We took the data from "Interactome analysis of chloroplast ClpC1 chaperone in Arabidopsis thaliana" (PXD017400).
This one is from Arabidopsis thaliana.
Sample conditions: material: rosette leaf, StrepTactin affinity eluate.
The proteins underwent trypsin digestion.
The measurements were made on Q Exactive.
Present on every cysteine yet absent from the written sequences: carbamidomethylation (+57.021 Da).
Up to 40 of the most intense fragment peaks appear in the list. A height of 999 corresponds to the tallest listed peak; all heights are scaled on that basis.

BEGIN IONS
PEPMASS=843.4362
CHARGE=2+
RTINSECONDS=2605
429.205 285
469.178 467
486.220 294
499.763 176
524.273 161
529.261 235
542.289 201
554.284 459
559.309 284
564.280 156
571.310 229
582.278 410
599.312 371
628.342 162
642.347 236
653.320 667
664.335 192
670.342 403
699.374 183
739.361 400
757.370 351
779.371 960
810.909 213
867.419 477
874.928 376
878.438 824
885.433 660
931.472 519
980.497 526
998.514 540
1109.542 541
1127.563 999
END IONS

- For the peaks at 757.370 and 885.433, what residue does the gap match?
  A difference of 128.063 is observed; it matches glutamine (Q), residue mass 128.059.

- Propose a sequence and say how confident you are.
  QLEDIASQLELGEIQ, 99%

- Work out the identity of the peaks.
  m/z 559.309: y5
m/z 486.220: b4
m/z 599.312: b5
m/z 670.342: b6
m/z 757.370: b7
m/z 885.433: b8
m/z 998.514: b9
m/z 1127.563: b10
m/z 542.289: y5-NH3
m/z 582.278: b5-NH3
m/z 653.320: b6-NH3
m/z 739.361: b7-H2O
m/z 867.419: b8-H2O
m/z 980.497: b9-H2O
m/z 1109.542: b10-H2O
m/z 571.310: a5
m/z 642.347: a6

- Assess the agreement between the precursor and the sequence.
  Referenced to the computed m/z of 843.4332, the error is +3.5 ppm.

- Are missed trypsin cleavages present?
  Zero missed sites.

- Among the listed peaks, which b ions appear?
  b4, b5, b6, b7, b8, b9 and b10.